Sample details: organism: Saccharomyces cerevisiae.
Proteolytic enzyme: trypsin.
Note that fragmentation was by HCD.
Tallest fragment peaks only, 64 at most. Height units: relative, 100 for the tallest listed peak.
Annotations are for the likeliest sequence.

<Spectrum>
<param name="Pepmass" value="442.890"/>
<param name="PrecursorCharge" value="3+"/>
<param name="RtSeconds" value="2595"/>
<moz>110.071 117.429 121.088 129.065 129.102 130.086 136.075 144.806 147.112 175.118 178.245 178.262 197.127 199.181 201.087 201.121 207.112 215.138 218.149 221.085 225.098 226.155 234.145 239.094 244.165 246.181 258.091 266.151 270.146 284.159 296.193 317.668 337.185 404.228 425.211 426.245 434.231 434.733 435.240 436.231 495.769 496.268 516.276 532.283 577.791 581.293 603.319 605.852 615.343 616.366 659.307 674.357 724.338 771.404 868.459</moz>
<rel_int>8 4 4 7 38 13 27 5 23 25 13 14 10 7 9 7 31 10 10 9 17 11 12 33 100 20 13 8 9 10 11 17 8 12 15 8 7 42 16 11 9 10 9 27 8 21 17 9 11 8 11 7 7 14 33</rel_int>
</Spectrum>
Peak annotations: 434.733 is y9(2+), 868.459 is y9, 207.112 is a2, 136.075 is imm. Y, 532.283 is y5, 175.118 is y1, 603.319 is y6, 771.404 is y8, 404.228 is y3, 266.151 is int PPA, 337.185 is int PPAA, 110.071 is imm. H, 674.357 is y7, 724.338 is b7
Rank 1: AYSHPPAAGAQTR, probability 99%
Chemical formula: C57H87N19O18; Calculated monoisotopic mass: 1325.6476 Da; Cleavages seen: 7 of 12; Stretches of unproven order: A1-H4, G9-A10, Q11-T12